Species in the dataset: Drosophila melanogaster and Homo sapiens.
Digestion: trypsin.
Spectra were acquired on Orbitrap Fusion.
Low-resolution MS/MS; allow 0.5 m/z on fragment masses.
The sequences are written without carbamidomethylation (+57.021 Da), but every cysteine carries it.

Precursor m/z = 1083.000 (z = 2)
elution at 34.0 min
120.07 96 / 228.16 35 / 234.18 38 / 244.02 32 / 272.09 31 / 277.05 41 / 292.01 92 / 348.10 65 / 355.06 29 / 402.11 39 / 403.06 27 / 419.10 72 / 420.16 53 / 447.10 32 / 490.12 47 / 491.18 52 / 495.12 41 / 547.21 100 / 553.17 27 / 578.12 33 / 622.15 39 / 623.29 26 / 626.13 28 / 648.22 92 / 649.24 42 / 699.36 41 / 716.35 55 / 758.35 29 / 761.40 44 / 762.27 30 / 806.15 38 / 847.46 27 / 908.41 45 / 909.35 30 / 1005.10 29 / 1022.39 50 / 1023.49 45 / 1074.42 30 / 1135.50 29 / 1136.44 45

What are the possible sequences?
* MSFETMDSTINFLTGAGQSK, probability 99%

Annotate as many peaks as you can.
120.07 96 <Imm-F> / 228.16 35 <?> / 234.18 38 <y2> / 244.02 32 <?> / 272.09 31 <?> / 277.05 41 <?> / 292.01 92 <?> / 348.10 65 <b3-H2O> / 355.06 29 <?> / 402.11 39 <?> / 403.06 27 <?> / 419.10 72 <y4> / 420.16 53 <?> / 447.10 32 <?> / 490.12 47 <y5> / 491.18 52 <?> / 495.12 41 <b4> / 547.21 100 <y6> / 553.17 27 <?> / 578.12 33 <b5-H2O> / 622.15 39 <?> / 623.29 26 <?> / 626.13 28 <?> / 648.22 92 <y7> / 649.24 42 <y7 isotope> / 699.36 41 <?> / 716.35 55 <?> / 758.35 29 <?> / 761.40 44 <y8> / 762.27 30 <?> / 806.15 38 <?> / 847.46 27 <?> / 908.41 45 <y9> / 909.35 30 <y9 isotope> / 1005.10 29 <?> / 1022.39 50 <y10> / 1023.49 45 <?> / 1074.42 30 <?> / 1135.50 29 <y11> / 1136.44 45 <?>

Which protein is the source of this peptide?
DNA repair protein RAD50 (rad50, Q9W252, Drosophila melanogaster), residues 110 to 129 (other genes whose proteins hold it: 1).

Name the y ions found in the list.
y2, y4, y5, y6, y7, y8, y9, y10 and y11.